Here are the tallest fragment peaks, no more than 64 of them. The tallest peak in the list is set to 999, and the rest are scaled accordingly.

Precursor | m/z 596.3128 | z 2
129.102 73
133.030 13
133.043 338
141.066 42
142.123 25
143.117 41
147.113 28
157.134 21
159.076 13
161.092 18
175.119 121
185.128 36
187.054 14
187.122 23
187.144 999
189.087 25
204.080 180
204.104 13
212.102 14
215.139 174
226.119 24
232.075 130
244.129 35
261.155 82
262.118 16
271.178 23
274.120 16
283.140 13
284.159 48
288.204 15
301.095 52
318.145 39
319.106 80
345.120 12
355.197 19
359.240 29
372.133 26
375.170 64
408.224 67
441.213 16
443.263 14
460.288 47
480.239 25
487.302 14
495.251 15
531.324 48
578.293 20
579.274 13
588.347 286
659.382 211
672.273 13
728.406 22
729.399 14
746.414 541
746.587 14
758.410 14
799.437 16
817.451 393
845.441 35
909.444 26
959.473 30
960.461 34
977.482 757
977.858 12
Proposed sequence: TIC(cam)ASAGATALR, 99%
Calculated mass: 1190.6078 Da; Mass error: +2.8 ppm; Backbone bonds with an ion: 10 of 11; Species: Cupriavidus metallidurans; Precursor neutral mass: 1190.611 Da; Stretches of unproven order: T1-I2
Annotation: {"y1": 175.12, "y2": 288.20, "y3": 359.24, "y4": 460.29, "y5": 531.32, "y6": 588.35, "y7": 659.38, "y8": 746.41, "y9": 817.45, "y10": 977.48, "b2": 215.14, "b3": 375.17, "y2-NH3": 271.18, "y4-NH3": 443.26, "y8-H2O": 728.41, "y9-H2O": 799.44, "y10-H2O": 959.47, "y10-NH3": 960.46, "y10-H2O++": 480.24, "a2": 187.14, "internal-AS-H2O": 141.07, "internal-AL-CO": 157.13, "internal-AS": 159.08, "internal-AL": 185.13, "internal-C(cam)A-CO": 204.08, "internal-ATA-H2O": 226.12, "internal-C(cam)A": 232.08, "internal-ATA": 244.13, "internal-IC(cam)": 274.12, "internal-C(cam)AS-H2O": 301.10, "internal-C(cam)AS": 319.11, "C(cam) immonium": 133.04}

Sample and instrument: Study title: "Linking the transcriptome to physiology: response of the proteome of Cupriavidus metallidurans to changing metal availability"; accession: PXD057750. Biological source: Cupriavidus metallidurans CH34. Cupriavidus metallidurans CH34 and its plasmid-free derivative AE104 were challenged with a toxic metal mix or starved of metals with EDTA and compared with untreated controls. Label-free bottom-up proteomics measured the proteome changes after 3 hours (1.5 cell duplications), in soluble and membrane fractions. Sample conditions: medium: Tris-buffered mineral salt medium with sodium gluconate. The digest was prepared with trypsin. Fragmentation by HCD; spectra measured on Orbitrap Exploris 480.